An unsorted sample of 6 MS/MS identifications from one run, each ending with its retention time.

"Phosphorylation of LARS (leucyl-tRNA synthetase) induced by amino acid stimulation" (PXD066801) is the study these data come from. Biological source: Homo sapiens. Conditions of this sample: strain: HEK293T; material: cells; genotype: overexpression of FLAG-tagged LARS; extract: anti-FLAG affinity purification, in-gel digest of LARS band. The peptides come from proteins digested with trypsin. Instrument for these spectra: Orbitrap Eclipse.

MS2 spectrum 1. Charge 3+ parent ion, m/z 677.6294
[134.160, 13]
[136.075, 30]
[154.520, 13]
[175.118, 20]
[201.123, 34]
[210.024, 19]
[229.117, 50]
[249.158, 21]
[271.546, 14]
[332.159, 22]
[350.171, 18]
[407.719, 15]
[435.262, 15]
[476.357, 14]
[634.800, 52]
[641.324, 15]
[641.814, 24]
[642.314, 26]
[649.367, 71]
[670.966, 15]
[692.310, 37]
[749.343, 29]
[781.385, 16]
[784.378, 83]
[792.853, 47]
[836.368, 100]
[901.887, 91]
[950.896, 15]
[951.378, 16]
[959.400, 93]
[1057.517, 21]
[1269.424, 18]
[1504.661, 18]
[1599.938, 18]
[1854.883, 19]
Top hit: IDMSSNN[Deamidated]GC[Carbamidomethyl]MRDPTLYR, 0.99
Annotated peaks: {"136.075": "Imm-Y", "175.118": "y1", "201.123": "a2", "229.117": "b2", "332.159": "a3", "634.800": "y10^2", "649.367": "y5", "692.310": "y11^2", "749.343": "y12^2", "792.853": "y13^2", "836.368": "y14^2", "901.887": "y15^2", "950.896": "y16-NH3^2", "959.400": "y16^2"}
RT (min): 64.4

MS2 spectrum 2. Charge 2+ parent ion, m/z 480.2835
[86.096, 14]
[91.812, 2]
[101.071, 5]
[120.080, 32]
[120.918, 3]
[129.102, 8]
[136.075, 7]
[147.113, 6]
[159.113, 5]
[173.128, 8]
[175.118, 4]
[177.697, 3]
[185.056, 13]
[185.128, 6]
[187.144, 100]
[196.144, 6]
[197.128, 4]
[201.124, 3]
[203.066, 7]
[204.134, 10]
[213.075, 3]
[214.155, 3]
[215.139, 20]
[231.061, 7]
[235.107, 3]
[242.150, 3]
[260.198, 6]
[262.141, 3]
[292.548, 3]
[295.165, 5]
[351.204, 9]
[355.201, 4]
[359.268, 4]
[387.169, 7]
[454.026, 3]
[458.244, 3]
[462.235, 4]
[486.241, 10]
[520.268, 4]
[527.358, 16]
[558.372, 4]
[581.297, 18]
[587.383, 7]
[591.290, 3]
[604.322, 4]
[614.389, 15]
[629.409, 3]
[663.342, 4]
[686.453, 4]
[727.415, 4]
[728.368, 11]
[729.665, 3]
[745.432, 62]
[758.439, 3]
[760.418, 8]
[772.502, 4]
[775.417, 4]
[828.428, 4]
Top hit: TIMSPAVLK, 0.99
Annotated peaks: {"86.096": "Imm-L/I", "129.102": "y1-H2O", "147.113": "y1", "187.144": "a2", "197.128": "b2-H2O", "215.139": "b2", "260.198": "y2", "355.201": "int(SPAV)", "359.268": "y3", "387.169": "int(MSPA)", "527.358": "y5", "614.389": "y6", "727.415": "y7-H2O", "745.432": "y7"}
RT (min): 59.4

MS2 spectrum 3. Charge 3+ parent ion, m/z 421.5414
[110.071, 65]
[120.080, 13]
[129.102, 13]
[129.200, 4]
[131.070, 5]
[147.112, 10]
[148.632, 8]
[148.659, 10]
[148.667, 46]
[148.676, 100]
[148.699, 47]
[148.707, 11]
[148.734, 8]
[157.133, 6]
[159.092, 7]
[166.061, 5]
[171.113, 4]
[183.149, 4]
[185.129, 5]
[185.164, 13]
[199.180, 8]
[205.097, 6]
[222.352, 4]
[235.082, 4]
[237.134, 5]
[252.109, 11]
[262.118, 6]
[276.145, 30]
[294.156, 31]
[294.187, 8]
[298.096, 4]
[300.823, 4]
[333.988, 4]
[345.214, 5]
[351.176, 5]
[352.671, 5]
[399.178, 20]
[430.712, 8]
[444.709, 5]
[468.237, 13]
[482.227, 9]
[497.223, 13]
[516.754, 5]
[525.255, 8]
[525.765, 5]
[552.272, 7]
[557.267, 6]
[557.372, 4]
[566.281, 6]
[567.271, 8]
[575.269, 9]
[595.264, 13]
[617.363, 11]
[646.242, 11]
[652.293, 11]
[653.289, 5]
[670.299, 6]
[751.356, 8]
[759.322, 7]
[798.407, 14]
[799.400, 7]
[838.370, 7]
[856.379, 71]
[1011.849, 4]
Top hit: LGVHPLSC[Carbamidomethyl]HGW, 0.99
Annotated peaks: {"110.071": "Imm-H", "159.092": "Imm-W", "171.113": "b2", "205.097": "y1", "262.118": "y2", "294.156": "int(GVH)", "399.178": "y3", "497.223": "y8^2", "575.269": "y10^2", "595.264": "int(PLSC[Carbamidomethyl]H)", "646.242": "y5", "759.322": "y6", "838.370": "y7-H2O", "856.379": "y7"}
RT (min): 60.2

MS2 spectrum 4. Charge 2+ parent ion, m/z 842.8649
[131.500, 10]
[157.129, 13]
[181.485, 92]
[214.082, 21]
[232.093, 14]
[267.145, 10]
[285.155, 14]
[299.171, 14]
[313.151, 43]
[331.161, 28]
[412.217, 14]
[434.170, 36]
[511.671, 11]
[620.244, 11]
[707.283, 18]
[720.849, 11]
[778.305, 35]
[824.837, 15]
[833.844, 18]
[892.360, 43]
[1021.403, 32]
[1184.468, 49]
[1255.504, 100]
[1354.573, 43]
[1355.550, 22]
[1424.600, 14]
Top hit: GSSVVAYEGQSWHDY, 0.99
Annotated peaks: {"214.082": "b3-H2O", "232.093": "b3", "313.151": "b4-H2O", "331.161": "b4", "412.217": "b5-H2O", "434.170": "y3", "620.244": "y4", "707.283": "y5", "892.360": "y7", "1021.403": "y8", "1184.468": "y9", "1255.504": "y10", "1354.573": "y11"}
RT (min): 74.7

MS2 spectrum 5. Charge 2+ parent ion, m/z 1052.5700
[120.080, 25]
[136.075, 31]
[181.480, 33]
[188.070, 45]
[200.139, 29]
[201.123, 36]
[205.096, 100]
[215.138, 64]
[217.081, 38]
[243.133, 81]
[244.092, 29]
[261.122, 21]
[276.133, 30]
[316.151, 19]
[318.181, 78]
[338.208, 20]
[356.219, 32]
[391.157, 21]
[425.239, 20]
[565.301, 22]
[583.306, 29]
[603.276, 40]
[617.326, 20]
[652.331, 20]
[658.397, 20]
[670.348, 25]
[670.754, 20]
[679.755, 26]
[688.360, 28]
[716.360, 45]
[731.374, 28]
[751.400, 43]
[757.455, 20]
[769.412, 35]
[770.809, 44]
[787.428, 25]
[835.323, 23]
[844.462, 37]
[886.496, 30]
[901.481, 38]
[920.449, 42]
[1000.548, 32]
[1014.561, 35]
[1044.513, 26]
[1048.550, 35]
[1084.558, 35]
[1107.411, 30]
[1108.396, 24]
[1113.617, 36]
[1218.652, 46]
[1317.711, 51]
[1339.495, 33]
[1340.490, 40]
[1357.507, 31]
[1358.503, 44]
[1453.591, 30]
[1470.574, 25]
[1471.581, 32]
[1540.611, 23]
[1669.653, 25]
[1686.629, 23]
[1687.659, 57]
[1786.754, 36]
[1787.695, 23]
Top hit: EIISSASVVGLKPYVENIW, 0.99
Annotated peaks: {"136.075": "Imm-Y", "205.096": "y1", "215.138": "a2", "243.133": "b2", "318.181": "y2", "338.208": "b3-H2O", "356.219": "b3", "425.239": "b4-H2O", "583.306": "b6-H2O", "603.276": "int(PYVEN)", "670.348": "b7-H2O", "688.360": "b7", "716.360": "int(PYVENI)", "769.412": "b8-H2O", "787.428": "b8", "886.496": "b9", "920.449": "y7", "1048.550": "y8", "1218.652": "y10", "1317.711": "y11"}
RT (min): 124.7

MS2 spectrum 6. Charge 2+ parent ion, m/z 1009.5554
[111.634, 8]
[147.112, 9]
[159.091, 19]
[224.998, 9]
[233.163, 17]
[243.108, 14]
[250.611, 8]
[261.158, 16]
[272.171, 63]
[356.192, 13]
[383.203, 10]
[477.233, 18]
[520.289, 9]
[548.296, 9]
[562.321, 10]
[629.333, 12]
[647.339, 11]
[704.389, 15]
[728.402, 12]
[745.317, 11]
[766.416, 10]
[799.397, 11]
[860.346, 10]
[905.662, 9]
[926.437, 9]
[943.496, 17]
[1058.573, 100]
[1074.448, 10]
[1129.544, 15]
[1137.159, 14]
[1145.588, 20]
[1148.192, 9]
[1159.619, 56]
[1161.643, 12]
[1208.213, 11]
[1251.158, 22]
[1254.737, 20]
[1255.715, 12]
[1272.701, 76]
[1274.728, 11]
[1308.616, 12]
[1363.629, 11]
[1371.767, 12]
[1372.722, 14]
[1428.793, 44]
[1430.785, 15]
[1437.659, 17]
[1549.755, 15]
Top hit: LFTDLGVLTPSAVSDELIK, 0.99
Annotated peaks: {"147.112": "y1", "233.163": "a2", "261.158": "b2", "477.233": "b4", "629.333": "b6-H2O", "647.339": "b6", "704.389": "y6", "728.402": "b7-H2O", "1058.573": "y10", "1159.619": "y11", "1272.701": "y12", "1371.767": "y13", "1428.793": "y14"}
RT (min): 126.7